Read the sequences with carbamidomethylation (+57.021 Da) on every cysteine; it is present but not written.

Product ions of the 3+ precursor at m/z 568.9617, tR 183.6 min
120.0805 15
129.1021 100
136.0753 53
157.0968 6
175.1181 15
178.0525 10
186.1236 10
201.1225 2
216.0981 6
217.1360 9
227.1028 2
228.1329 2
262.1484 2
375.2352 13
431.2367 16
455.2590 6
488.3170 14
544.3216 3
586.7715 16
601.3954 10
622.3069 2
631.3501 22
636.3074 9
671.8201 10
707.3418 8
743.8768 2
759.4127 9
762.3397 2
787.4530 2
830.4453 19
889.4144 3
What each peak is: y1 175.1181 | y4 431.2367 | y5 544.3216 | y6 631.3501 | y7 759.4127 | y8 830.4453 | b2 216.0981 | b7 762.3397
Top candidate: SQTISNMIAQSIAQGR (prob. 99%)
Modified residues: none; Chemical formula: C69H121N23O25S; Monoisotopic mass: 1703.8625 Da; Mass error: +0.5 ppm; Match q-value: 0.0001; Species: Pseudomonas putida; Measured neutral mass: 1703.863 Da; Residues the ladder does not order: S1-Q2, T3-M7, A13-G15

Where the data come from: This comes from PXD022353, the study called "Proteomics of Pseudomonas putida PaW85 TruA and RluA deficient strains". Taxonomy: Pseudomonas putida KT2440. Recorded for this sample: strain: PaW85 (KT2440 isogenic); material: whole cells; genotype: truA deletion; medium: M9 glucose + casamino acids; time: mid-log phase. Digestion protease: trypsin. Acquired on LTQ Orbitrap XL.